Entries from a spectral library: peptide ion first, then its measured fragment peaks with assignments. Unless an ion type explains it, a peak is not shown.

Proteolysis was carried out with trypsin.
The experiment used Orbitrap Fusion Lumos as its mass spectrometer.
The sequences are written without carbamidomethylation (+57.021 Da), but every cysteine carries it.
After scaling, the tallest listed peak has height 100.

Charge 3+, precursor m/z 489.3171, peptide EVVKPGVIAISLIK
129.1021 79 y1-H2O / 130.0862 21 y1-NH3 / 147.1129 43 y1 / 201.1235 85 a2 / 229.1182 17 b2 / 254.1501 34 internal-PGV / 260.1973 26 y2 / 272.1611 15 internal-AIS /
367.2346 35 internal-PGVI / 382.2454 52 internal-VKPG / 385.2458 21 internal-IAIS / 460.3132 52 y4 / 505.8348 17 y10++ / 573.3969 43 y5 / 592.3440 30 b6-H2O / 644.4348 100 y6 /
691.4142 70 b7-H2O / 757.5170 23 y7 / 804.4960 15 b8-H2O / 1010.6590 23 y10
Confidence: confident, 99%

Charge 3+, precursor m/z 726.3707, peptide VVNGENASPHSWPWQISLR
159.0914 37 W immonium / 171.1490 75 a2 / 175.1190 49 y1 / 199.1441 23 b2 / 703.8690 26 y11++ / 802.4504 21 y6 / 899.5103 100 y7 / 932.9522 16 y16++ /
981.4656 20 y17-NH3++ / 989.9813 26 y17++ / 1085.5901 34 y8 / 1172.6174 39 y9 / 1309.6809 16 y10 / 1406.7335 54 y11
Confidence: confident, 99%